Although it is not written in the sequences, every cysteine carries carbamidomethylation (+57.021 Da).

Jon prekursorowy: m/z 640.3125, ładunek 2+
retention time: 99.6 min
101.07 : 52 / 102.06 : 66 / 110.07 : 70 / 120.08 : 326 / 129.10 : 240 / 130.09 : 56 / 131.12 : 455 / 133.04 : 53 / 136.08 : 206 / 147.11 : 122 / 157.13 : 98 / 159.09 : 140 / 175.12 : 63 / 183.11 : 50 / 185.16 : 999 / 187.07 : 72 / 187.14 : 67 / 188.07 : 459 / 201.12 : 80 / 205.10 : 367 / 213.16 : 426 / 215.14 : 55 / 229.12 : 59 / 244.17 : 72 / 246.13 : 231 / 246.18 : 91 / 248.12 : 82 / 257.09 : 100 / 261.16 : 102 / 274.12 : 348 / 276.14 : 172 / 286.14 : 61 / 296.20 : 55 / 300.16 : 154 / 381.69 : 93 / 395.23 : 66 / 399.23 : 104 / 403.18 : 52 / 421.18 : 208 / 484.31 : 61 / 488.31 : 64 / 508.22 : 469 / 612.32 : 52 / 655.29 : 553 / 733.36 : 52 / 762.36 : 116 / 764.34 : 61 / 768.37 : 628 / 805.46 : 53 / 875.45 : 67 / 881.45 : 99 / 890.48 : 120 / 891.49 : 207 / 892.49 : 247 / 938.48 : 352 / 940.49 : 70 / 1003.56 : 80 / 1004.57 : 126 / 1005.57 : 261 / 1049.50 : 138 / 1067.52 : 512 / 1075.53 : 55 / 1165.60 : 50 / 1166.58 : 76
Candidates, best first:
  KLMM[Oxidation]NQLEAW	0.45
  KLM[Oxidation]MNQLEAW	0.45
The doubt is over which residue is modified.
Taxon: Mus musculus; Observed mass: 1278.610 Da
Annotation (first sequence): 205.10 [y1], 276.14 [y2], 762.36 [b6], 381.69 [b6++], 875.45 [b7], 1075.53 [b9], 940.49 [b8-CH4SO], 101.07 [imm Q], 102.06 [imm E], 159.09 [imm W]

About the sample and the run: The biological material was derived from Mus musculus. Sample conditions: genotype: wild type; material: intestine; extract: integral membrane fraction (carbonate-extracted); time: adult. Enzymatic digestion was performed using trypsin.